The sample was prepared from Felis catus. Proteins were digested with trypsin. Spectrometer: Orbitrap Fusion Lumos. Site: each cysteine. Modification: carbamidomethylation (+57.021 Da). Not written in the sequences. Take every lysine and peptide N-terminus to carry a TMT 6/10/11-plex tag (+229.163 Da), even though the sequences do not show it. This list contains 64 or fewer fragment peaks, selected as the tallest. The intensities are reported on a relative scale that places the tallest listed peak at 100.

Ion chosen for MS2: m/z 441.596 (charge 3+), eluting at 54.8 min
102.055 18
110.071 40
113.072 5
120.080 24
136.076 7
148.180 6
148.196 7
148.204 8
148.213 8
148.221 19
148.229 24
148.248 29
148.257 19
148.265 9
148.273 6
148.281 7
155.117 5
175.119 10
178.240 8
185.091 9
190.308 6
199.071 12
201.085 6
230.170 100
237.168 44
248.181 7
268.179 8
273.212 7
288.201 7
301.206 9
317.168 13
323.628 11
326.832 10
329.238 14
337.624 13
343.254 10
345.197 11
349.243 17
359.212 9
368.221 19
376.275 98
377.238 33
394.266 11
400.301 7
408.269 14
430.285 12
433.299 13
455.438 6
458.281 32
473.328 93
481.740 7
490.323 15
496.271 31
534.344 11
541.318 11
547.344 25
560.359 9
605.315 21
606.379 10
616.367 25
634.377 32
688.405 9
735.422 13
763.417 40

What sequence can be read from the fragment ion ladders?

Neutral mass 1321.766 Da (precursor m/z 441.596, 3+).

Here is the y series, read from the C-terminus and starting from water plus a proton (19.018):
y1 376.275: +357.257 = K(+229.16)
y2 473.328: +97.053 = P
y3 560.359: +87.031 = S
Taking the last y ion from MH+ leaves 762.41 = a gap, not read here

b ladder, starting at 1.007 for a proton, read from the N-terminus:
b1 377.238: +376.231 = F with the terminal +229.16
b2 490.323: +113.085 = L/I
b3 547.344: +57.021 = G
b4 634.377: +87.033 = S
b5 763.417: +129.040 = E
The gap from the last b ion to the whole peptide (MH+, less water) is 541.35, which corresponds to a gap, not read here

This spectrum was matched to FLGSESPK, which has a computed mass of 1321.765 Da. The mass differences alone cannot distinguish L from I.

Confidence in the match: 0.99
Explained peaks: 376.275: y1+ | 473.328: y2+ | 237.168: y2++ | 560.359: y3+ | 377.238: b1+ | 490.323: b2+ | 547.344: b3+ | 634.377: b4+ | 763.417: b5+ | 616.367: b4-H2O+ | 349.243: a1+ | 606.379: a4+ | 735.422: a5+ | 102.055: imm. E | 120.080: imm. F | 230.170: whole tag